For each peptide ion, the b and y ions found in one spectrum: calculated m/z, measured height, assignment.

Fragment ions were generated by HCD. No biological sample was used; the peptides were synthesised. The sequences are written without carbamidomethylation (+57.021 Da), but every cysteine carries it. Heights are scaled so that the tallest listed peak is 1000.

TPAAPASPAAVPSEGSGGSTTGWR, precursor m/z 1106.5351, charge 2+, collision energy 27
	175.1190 (int. 30) [y(1)]
	199.1077 (int. 50) [b(2)]
	270.1448 (int. 190) [b(3)]
	341.1819 (int. 490) [b(4)]
	361.1983 (int. 10) [y(2)]
	418.2197 (int. 30) [y(3)]
	438.2347 (int. 30) [b(5)]
	509.2718 (int. 120) [b(6)]
	519.2674 (int. 20) [y(4)]
	596.3038 (int. 300) [b(7)]
	620.3151 (int. 10) [y(5)]
	639.7891 (int. 10) [y(13)^2]
	693.3566 (int. 10) [b(8)]
	764.3937 (int. 50) [b(9)]
	808.8868 (int. 80) [y(17)^2]
	821.3900 (int. 30) [y(8)]
	835.4308 (int. 100) [b(10)]
	852.4028 (int. 30) [y(18)^2]
	908.4221 (int. 10) [y(9)]
	934.4993 (int. 420) [b(11)]
	936.4478 (int. 490) [y(20)^2]
	965.4435 (int. 80) [y(10)]
	971.9663 (int. 140) [y(21)^2]
	1007.4849 (int. 20) [y(22)^2]
	1056.0112 (int. 40) [y(23)^2]
	1094.4861 (int. 20) [y(11)]
	1181.5182 (int. 20) [y(12)]
	1247.6266 (int. 10) [b(14)]
	1278.5709 (int. 1000) [y(13)]
	1377.6393 (int. 140) [y(14)]
	1448.6764 (int. 70) [y(15)]
	1519.7135 (int. 20) [y(16)]
	1616.7664 (int. 350) [y(17)]
	1703.7983 (int. 80) [y(18)]
	1774.8354 (int. 20) [y(19)]
	1871.8882 (int. 200) [y(20)]

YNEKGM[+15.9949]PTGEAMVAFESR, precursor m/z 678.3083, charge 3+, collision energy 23
	175.1190 (int. 40) [y(1)]
	262.1510 (int. 90) [y(2)]
	354.6874 (int. 70) [y(6)^2]
	391.1936 (int. 100) [y(3)]
	420.2076 (int. 80) [y(7)^2]
	469.2078 (int. 110) [b(8)^2]
	535.2511 (int. 70) [b(4)]
	538.2620 (int. 410) [y(4)]
	562.2399 (int. 160) [b(10)^2]
	597.7584 (int. 380) [b(11)^2]
	609.2991 (int. 1000) [y(5)]
	647.8085 (int. 190) [y(12)^2]
	663.2787 (int. 220) [b(12)^2]
	708.3675 (int. 600) [y(6)]
	712.8129 (int. 240) [b(13)^2]
	739.3079 (int. 260) [b(6)]
	748.3314 (int. 90) [b(14)^2]
	839.4080 (int. 470) [y(7)]
	910.4451 (int. 300) [y(8)]
	937.4084 (int. 70) [b(8)]
	1039.4877 (int. 70) [y(9)]
	1096.5092 (int. 250) [y(10)]
	1123.4724 (int. 90) [b(10)]
	1194.5095 (int. 130) [b(11)]
	1325.5500 (int. 90) [b(12)]

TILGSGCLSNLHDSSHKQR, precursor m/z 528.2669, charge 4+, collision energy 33
	175.1190 (int. 190) [y(1)]
	215.1390 (int. 530) [b(2)]
	303.1775 (int. 80) [y(2)]
	371.7014 (int. 120) [y(6)^2]
	431.2725 (int. 60) [y(3)]
	497.7443 (int. 150) [y(8)^2]
	527.9232 (int. 220) [y(13)^3]
	546.9304 (int. 140) [y(14)^3]
	554.2863 (int. 120) [y(9)^2]
	568.3314 (int. 60) [y(4)]
	575.9410 (int. 140) [y(15)^3]
	594.9482 (int. 70) [y(16)^3]
	611.3078 (int. 200) [y(10)^2]
	632.6429 (int. 70) [y(17)^3]
	654.8238 (int. 1000) [y(11)^2]
	711.3658 (int. 580) [y(12)^2]
	742.3954 (int. 220) [y(6)]
	791.3812 (int. 230) [y(13)^2]
	819.8919 (int. 500) [y(14)^2]
	857.4224 (int. 150) [y(7)]
	863.4079 (int. 320) [y(15)^2]
	891.9186 (int. 730) [y(16)^2]
	994.4813 (int. 120) [y(8)]

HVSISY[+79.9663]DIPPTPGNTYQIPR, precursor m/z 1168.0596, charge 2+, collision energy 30
	175.1190 (int. 10) [y(1)]
	237.1346 (int. 210) [b(2)]
	272.1717 (int. 110) [y(2)]
	324.1666 (int. 50) [b(3)]
	437.2507 (int. 20) [b(4)]
	670.8515 (int. 60) [y(12)^2]
	767.3124 (int. 20) [b(6)]
	882.3394 (int. 360) [b(7)]
	995.4234 (int. 460) [b(8)]
	1045.5425 (int. 210) [y(9)]
	1092.4762 (int. 20) [b(9)]
	1243.6429 (int. 130) [y(11)]
	1340.6957 (int. 1000) [y(12)]
	1453.7798 (int. 100) [y(13)]
	1568.8068 (int. 20) [y(14)]

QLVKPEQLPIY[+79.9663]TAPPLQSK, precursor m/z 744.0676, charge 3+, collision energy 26
	147.1128 (int. 50) [y(1)]
	234.1448 (int. 10) [y(2)]
	242.1499 (int. 50) [b(2)]
	335.2001 (int. 70) [y(6)^2]
	341.2183 (int. 30) [b(3)]
	468.7793 (int. 10) [b(8)^2]
	517.3057 (int. 40) [b(9)^2]
	572.3402 (int. 30) [y(5)]
	573.8477 (int. 10) [b(10)^2]
	647.8258 (int. 1000) [y(11)^2]
	669.3930 (int. 590) [y(6)]
	704.3678 (int. 50) [y(12)^2]
	740.4301 (int. 80) [y(7)]
	745.8864 (int. 30) [b(12)^2]
	823.4672 (int. 30) [b(7)]
	841.4778 (int. 100) [y(8)]
	881.4448 (int. 50) [y(15)^2]
	936.5513 (int. 230) [b(8)]
	945.4922 (int. 40) [y(16)^2]
	995.0265 (int. 80) [y(17)^2]
	1084.5074 (int. 110) [y(9)]
	1197.5916 (int. 10) [y(10)]
	1294.6443 (int. 80) [y(11)]

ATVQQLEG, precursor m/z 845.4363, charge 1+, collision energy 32
	173.0921 (int. 328) [b(2)]
	205.0819 (int. 269) [y(2)]
	272.1605 (int. 134) [b(3)]
	318.1660 (int. 164) [y(3)]
	400.2191 (int. 761) [b(4)]
	446.2245 (int. 254) [y(4)]
	528.2776 (int. 1000) [b(5)]
	574.2831 (int. 119) [y(5)]
	641.3617 (int. 507) [b(6)]
	770.4043 (int. 104) [b(7)]

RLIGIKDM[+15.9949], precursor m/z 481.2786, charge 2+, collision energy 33
	166.0532 (int. 460) [y(1)]
	270.1924 (int. 70) [b(2)]
	281.0802 (int. 570) [y(2)]
	341.2421 (int. 10) [b(6)^2]
	383.2765 (int. 150) [b(3)]
	398.7556 (int. 770) [b(7)^2]
	409.1751 (int. 300) [y(3)]
	440.2980 (int. 480) [b(4)]
	522.2592 (int. 20) [y(4)]
	553.3820 (int. 1000) [b(5)]
	579.2807 (int. 80) [y(5)]
	681.4770 (int. 910) [b(6)]
	692.3647 (int. 50) [y(6)]
	796.5040 (int. 400) [b(7)]
	805.4488 (int. 20) [y(7)]

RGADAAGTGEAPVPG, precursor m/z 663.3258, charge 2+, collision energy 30
	173.0921 (int. 1000) [y(2)]
	369.2133 (int. 20) [y(4)]
	400.1939 (int. 40) [b(4)]
	443.7043 (int. 80) [b(10)^2]
	479.2229 (int. 80) [b(11)^2]
	527.7493 (int. 70) [b(12)^2]
	542.2681 (int. 20) [b(6)]
	577.2834 (int. 10) [b(13)^2]
	599.2896 (int. 20) [b(7)]
	625.8098 (int. 20) [b(14)^2]
	700.3373 (int. 40) [b(8)]
	757.3588 (int. 20) [b(9)]
	886.4013 (int. 110) [b(10)]
	957.4385 (int. 310) [b(11)]
	1153.5596 (int. 510) [b(13)]

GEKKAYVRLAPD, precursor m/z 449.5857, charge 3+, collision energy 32
	134.0448 (int. 50) [y(1)]
	187.0713 (int. 50) [b(2)]
	231.0975 (int. 530) [y(2)]
	302.1347 (int. 20) [y(3)]
	443.2613 (int. 20) [b(4)]
	466.7693 (int. 150) [b(8)^2]
	514.2984 (int. 40) [b(5)]
	523.3113 (int. 90) [b(9)^2]
	558.8298 (int. 1000) [b(10)^2]
	571.3198 (int. 50) [y(5)]
	580.8430 (int. 40) [y(10)^2]
	670.3882 (int. 60) [y(6)]
	833.4516 (int. 30) [y(7)]
	904.4887 (int. 30) [y(8)]

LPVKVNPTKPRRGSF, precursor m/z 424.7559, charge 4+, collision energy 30
	211.1441 (int. 20) [b(2)]
	349.2016 (int. 40) [y(9)^3]
	462.9370 (int. 190) [y(12)^3]
	474.7723 (int. 20) [y(8)^2]
	495.9598 (int. 170) [y(13)^3]
	523.2987 (int. 250) [y(9)^2]
	528.3107 (int. 1000) [y(14)^3]
	580.3202 (int. 210) [y(10)^2]
	629.8544 (int. 520) [y(11)^2]
	693.9019 (int. 780) [y(12)^2]
	743.4361 (int. 250) [y(13)^2]

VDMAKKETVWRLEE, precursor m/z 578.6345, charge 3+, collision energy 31
	148.0604 (int. 100) [y(1)]
	215.1026 (int. 370) [b(2)]
	346.1431 (int. 40) [b(3)]
	390.1871 (int. 20) [y(3)]
	401.7100 (int. 20) [b(7)^2]
	417.1802 (int. 20) [b(4)]
	452.2339 (int. 20) [b(8)^2]
	501.7681 (int. 40) [b(9)^2]
	546.2882 (int. 240) [y(4)]
	595.3142 (int. 80) [y(9)^2]
	659.3617 (int. 200) [y(10)^2]
	672.8583 (int. 40) [b(11)^2]
	673.3702 (int. 50) [b(6)]
	694.8802 (int. 330) [y(11)^2]
	729.4003 (int. 40) [b(12)^2]
	732.3675 (int. 600) [y(5)]
	760.4005 (int. 690) [y(12)^2]
	793.9216 (int. 70) [b(13)^2]
	817.9140 (int. 1000) [y(13)^2]
	831.4359 (int. 150) [y(6)]
	903.4604 (int. 70) [b(8)]
	932.4836 (int. 130) [y(7)]
	1061.5262 (int. 160) [y(8)]
	1189.6212 (int. 130) [y(9)]